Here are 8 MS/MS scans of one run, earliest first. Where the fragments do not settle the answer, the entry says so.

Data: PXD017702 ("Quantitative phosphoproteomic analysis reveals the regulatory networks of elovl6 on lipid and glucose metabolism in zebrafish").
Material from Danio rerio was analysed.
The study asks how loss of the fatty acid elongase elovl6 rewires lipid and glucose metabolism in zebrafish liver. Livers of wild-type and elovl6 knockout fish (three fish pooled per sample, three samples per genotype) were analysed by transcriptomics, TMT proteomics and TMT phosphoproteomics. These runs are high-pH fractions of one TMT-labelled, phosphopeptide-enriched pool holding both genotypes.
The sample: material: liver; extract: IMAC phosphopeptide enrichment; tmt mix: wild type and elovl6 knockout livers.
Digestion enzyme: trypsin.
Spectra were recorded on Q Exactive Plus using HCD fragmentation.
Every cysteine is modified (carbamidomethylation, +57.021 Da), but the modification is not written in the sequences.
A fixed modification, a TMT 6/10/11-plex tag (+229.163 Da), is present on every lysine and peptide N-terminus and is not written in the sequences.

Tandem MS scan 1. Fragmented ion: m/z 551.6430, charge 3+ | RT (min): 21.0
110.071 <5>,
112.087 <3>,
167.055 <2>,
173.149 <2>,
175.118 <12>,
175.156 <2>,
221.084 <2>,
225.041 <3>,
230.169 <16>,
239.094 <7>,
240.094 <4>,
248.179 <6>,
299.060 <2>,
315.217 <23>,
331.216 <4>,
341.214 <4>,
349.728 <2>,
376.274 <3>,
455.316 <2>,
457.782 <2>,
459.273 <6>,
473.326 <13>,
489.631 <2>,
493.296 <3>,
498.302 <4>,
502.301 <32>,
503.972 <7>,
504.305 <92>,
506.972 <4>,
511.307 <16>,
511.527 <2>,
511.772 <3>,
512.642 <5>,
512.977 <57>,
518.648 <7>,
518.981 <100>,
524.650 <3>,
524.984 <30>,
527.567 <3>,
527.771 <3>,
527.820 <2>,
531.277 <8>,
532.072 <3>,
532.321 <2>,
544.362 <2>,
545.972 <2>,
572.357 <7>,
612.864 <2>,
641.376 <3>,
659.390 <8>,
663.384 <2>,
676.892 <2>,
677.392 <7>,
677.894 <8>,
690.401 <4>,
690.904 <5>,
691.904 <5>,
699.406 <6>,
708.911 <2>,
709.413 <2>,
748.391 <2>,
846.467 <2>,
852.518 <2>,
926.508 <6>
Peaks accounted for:
112.087  immonium R-NH3
175.118  y1
230.169  cleaved tag
315.217  y3++
331.216  b1
349.728  y4-H3PO4++
459.273  b2
518.981  precursor-H3PO4+++
544.362  a3
572.357  b3
612.864  y9-H3PO4++
641.376  b4-H2O
659.390  b4
926.508  b7-H3PO4
Proposed peptides: {"TQISPTS(ph)PKR": "95%"}
Monoisotopic mass: 1651.9064 Da; Taxon: Danio rerio; Neutral mass: 1651.907 Da

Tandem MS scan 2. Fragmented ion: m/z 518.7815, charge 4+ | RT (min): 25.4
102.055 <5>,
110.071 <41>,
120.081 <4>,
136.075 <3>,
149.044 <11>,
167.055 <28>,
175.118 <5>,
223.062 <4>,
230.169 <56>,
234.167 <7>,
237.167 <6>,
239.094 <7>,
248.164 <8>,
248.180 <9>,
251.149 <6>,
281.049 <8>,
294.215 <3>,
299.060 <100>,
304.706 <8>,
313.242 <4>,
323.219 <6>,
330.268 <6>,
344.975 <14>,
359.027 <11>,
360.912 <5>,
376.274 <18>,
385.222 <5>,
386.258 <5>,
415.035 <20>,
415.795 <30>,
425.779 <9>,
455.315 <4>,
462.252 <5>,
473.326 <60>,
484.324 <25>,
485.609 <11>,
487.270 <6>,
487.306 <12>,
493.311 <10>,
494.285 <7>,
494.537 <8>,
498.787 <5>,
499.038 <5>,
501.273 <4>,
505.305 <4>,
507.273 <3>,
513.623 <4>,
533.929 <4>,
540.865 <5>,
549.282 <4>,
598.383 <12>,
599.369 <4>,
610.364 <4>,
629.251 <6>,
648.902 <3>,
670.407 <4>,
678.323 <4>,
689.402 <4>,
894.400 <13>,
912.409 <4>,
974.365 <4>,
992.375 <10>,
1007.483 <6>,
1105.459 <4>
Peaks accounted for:
102.055  immonium E
110.071  immonium H
136.075  immonium Y
230.169  cleaved tag
237.167  y2++
323.219  y4+++
360.912  y5+++
376.274  y1
415.795  y3++
455.315  y2-H2O
462.252  b2-H3PO4
473.326  y2
484.324  y4++
494.285  precursor-H3PO4++++
494.537  precursor-H3PO4++++ iso1
533.929  b9+++
540.865  y5++
549.282  b3-H3PO4
598.383  y6++
629.251  b3-H2O
648.902  y7++
678.323  b4-H3PO4
894.400  b6-H3PO4
974.365  b6-H2O
992.375  b6
1007.483  b7-H3PO4
1105.459  b7
Proposed peptides: {"S(ph)YSETDLHKPK": "95%", "SYS(ph)ETDLHKPK": "5%"}
Monoisotopic mass: 2071.0960 Da; Taxon: Danio rerio; Neutral mass: 2071.097 Da

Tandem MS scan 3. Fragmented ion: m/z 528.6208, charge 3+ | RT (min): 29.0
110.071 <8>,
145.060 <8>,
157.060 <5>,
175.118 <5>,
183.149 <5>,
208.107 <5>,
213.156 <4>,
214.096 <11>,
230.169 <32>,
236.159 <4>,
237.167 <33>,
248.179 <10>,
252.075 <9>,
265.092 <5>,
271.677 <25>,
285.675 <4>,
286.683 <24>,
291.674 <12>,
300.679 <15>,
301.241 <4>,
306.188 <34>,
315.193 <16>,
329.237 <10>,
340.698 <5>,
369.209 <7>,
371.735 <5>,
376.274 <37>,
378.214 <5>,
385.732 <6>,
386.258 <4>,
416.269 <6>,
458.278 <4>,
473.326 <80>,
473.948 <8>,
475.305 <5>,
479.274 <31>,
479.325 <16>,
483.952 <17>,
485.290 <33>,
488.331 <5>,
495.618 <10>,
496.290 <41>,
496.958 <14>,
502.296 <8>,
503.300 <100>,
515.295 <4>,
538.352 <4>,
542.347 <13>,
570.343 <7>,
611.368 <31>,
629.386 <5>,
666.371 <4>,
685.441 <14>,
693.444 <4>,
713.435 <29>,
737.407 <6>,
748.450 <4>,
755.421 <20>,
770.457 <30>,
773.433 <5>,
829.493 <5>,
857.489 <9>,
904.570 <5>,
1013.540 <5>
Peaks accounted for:
145.060  int(GS)
230.169  cleaved tag
237.167  y2++
271.677  y3-H3PO4++
301.241  a1
315.193  y4-H3PO4++
329.237  b1
376.274  y1
416.269  b2
473.326  y2
475.305  a3
485.290  b3-H2O
503.300  b3
542.347  y3-H3PO4
685.441  a5
713.435  b5
770.457  b6
773.433  y6-H3PO4
829.493  a7
857.489  b7
1013.540  b9-H3PO4
Proposed peptides: {"VSSPIGSSS(ph)PK": "98%"}
Monoisotopic mass: 1582.8373 Da; Taxon: Danio rerio; Neutral mass: 1582.841 Da

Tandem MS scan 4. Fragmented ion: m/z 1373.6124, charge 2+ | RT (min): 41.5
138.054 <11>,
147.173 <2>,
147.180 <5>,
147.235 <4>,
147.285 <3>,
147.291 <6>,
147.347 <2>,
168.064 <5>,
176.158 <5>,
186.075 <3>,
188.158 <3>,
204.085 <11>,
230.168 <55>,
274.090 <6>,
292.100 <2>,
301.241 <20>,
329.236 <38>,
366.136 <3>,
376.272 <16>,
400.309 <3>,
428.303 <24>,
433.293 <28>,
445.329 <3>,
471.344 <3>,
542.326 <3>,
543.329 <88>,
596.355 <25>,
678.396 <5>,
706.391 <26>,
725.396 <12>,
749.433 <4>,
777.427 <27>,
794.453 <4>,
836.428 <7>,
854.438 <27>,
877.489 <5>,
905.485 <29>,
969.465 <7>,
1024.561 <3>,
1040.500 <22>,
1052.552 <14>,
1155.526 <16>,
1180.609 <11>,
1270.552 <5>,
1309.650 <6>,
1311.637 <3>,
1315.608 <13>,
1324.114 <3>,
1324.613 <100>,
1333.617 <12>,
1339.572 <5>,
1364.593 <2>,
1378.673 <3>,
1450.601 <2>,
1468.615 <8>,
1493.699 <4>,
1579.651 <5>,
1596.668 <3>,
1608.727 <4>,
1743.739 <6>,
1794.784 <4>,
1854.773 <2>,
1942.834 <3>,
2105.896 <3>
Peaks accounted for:
230.168  cleaved tag
301.241  a1
329.236  b1
376.272  y1
400.309  a2
428.303  b2
433.293  y2
543.329  b3
596.355  y3
678.396  a4
706.391  b4
725.396  y4
749.433  a5
777.427  b5
836.428  y5-H2O
854.438  y5
877.489  a6
905.485  b6
969.465  y6
1024.561  a7
1040.500  y7
1052.552  b7
1155.526  y8
1180.609  b8
1270.552  y9
1309.650  b9
1324.613  precursor-H3PO4++
1339.572  y10-H3PO4
1364.593  precursor-H2O++
1378.673  b10-H3PO4
1468.615  y11-H3PO4
1493.699  b11-H3PO4
1596.668  y12-H3PO4
1608.727  b12-H3PO4
1743.739  y13-H3PO4
1794.784  b14-H3PO4
1942.834  y15-H3PO4
2105.896  y16-H3PO4
Proposed peptides: {"VVDYAQFQES(ph)DDADEEYGK": "99%"}
Monoisotopic mass: 2745.2100 Da; Taxon: Danio rerio; Neutral mass: 2745.210 Da

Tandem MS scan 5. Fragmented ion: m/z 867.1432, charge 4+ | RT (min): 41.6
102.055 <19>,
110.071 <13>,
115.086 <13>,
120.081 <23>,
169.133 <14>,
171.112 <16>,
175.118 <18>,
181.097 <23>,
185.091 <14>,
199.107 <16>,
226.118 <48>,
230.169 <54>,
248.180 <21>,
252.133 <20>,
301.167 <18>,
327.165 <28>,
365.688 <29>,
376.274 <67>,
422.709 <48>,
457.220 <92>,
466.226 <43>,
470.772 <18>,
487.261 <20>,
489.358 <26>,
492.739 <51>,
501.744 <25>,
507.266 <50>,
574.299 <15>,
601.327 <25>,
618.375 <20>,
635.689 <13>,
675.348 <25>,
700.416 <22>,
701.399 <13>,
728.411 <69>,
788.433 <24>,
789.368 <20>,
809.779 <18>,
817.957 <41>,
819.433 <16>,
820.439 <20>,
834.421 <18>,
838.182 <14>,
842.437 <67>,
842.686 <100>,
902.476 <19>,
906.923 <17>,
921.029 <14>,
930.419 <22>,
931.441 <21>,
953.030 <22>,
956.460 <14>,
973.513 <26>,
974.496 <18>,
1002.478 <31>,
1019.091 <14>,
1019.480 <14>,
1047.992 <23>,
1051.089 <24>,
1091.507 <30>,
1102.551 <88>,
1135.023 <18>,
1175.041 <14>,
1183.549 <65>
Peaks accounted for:
102.055  immonium E
110.071  immonium H
120.081  immonium F
175.118  y1
185.091  int(PS)
230.169  cleaved tag
301.167  b3++
365.688  b4++
422.709  b5++
457.220  b6-H2O++
466.226  b6++
492.739  b7-H2O++
501.744  b7++
507.266  y4
601.327  b3
906.923  y16++
931.441  b6
956.460  y17++
1002.478  b7
1019.480  y19-H3PO4++
1047.992  y20-H3PO4++
1091.507  y21-H3PO4++
1102.551  y9-NH3
1135.023  y22-H3PO4++
1183.549  y23-H3PO4++
Proposed peptides: {"FSHENSAPSSGGS(ph)VEGSYAGERDILDAFNR": "80%", "another sequence or form": "20%"}
Neutral mass: 3464.544 Da

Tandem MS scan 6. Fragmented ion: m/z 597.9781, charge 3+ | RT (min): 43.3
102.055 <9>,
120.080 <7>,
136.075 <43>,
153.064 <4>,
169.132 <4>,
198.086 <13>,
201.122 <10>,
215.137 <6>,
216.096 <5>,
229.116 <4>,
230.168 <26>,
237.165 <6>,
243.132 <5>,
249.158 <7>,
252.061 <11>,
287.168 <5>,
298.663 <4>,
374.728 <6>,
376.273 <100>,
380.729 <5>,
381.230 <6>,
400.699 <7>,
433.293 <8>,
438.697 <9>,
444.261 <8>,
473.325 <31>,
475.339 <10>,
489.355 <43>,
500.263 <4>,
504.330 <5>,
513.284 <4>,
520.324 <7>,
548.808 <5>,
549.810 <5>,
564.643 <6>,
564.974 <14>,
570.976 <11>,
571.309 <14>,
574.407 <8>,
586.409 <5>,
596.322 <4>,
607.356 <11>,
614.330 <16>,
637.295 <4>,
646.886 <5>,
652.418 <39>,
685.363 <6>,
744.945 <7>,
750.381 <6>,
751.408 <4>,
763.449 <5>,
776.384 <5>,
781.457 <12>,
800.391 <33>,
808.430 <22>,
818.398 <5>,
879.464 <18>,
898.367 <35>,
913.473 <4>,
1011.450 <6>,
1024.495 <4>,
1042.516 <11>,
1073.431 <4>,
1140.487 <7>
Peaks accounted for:
102.055  immonium E
136.075  immonium Y
201.122  int(DL-CO)
215.137  int(LE-CO)
229.116  int(DL)
230.168  cleaved tag
243.132  int(LE)
376.273  y1
444.261  b2
489.355  y2
513.284  b3-H3PO4
614.330  b4-H3PO4
652.418  y3
685.363  b5-H3PO4
763.449  y4-H2O
781.457  y4
800.391  b6-H3PO4
898.367  b6
913.473  b7-H3PO4
1011.450  b7
1042.516  b8-H3PO4
1140.487  b8
Proposed peptides: {"VDS(ph)TADLEYLK": "85%", "VDST(ph)ADLEYLK": "15%"}
Monoisotopic mass: 1790.9109 Da; Taxon: Danio rerio; Neutral mass: 1790.912 Da

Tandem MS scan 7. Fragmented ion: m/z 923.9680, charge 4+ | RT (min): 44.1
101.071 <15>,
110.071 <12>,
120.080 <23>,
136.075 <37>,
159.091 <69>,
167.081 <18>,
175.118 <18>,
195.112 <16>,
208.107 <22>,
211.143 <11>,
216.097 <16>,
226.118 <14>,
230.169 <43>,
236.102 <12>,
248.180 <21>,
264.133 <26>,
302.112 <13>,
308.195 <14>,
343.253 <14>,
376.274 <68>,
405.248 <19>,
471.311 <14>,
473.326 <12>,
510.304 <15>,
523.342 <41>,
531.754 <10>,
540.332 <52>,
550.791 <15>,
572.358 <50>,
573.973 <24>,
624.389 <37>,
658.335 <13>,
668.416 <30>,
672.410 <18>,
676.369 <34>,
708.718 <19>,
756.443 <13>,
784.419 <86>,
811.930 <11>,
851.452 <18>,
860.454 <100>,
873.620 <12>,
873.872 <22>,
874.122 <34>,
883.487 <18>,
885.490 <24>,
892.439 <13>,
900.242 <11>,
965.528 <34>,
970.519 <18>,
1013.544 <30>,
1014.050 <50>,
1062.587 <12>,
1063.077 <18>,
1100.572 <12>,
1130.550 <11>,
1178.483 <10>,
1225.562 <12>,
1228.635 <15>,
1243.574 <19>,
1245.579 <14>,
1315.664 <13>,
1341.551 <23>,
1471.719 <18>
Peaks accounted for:
101.071  immonium Q
136.075  immonium Y
175.118  y1
230.169  cleaved tag
308.195  int(PPL)
343.253  b1
405.248  int(PPPL)
471.311  b2
510.304  y7++
572.358  b3
573.973  y13+++
676.369  y16+++
708.718  y17+++
756.443  b5
811.930  y12++
851.452  y13-H2O++
860.454  y13++
885.490  b6
965.528  y15++
1013.544  b7
1014.050  y16++
1100.572  b8
1228.635  b9
1315.664  b10
1471.719  b12-H3PO4
Proposed peptides: {"LQTPSEQSQSSS(ph)PPPLPPIDYDTGSLEKR": "80%", "LQTPSEQSQSS(ph)SPPPLPPIDYDTGSLEKR": "15%"}
Taxon: Danio rerio; Neutral mass: 3691.843 Da

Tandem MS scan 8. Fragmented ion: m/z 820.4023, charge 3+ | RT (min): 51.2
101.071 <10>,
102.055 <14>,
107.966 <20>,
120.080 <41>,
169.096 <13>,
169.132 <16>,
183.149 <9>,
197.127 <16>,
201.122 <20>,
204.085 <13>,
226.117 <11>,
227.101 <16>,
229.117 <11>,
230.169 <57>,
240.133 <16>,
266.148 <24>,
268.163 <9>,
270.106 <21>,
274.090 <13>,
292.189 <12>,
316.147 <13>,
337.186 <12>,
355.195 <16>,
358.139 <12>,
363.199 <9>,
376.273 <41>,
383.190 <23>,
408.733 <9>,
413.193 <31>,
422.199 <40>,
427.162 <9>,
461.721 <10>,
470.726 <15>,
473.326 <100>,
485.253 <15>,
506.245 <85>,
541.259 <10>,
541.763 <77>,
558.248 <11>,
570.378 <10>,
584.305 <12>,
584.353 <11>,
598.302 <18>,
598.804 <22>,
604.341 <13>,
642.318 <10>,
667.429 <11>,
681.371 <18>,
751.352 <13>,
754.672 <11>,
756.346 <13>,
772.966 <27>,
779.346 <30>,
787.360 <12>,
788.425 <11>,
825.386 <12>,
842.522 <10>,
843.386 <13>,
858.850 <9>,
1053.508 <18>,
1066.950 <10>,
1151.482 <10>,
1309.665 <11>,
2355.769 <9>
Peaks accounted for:
101.071  immonium Q
201.122  y2-H3PO4
230.169  cleaved tag
240.133  int(PAA)
268.163  int(LPG)
270.106  int(PGD)
316.147  y3-H3PO4
383.190  int(LPGD)
413.193  b5-H2O++
422.199  b5++
461.721  b6-H2O++
470.726  b6++
506.245  b7++
541.763  b8++
558.248  y7-H3PO4
598.302  b9++
598.804  b9++ iso1
642.318  b3
825.386  b5-H2O
843.386  b5
1053.508  y12-H3PO4
1151.482  y12
Proposed peptides: {"HQM(ox)NSPAALLPGDLLGGGADS(ph)I": "90%"}
Monoisotopic mass: 2458.1766 Da; Taxon: Danio rerio; Neutral mass: 2458.185 Da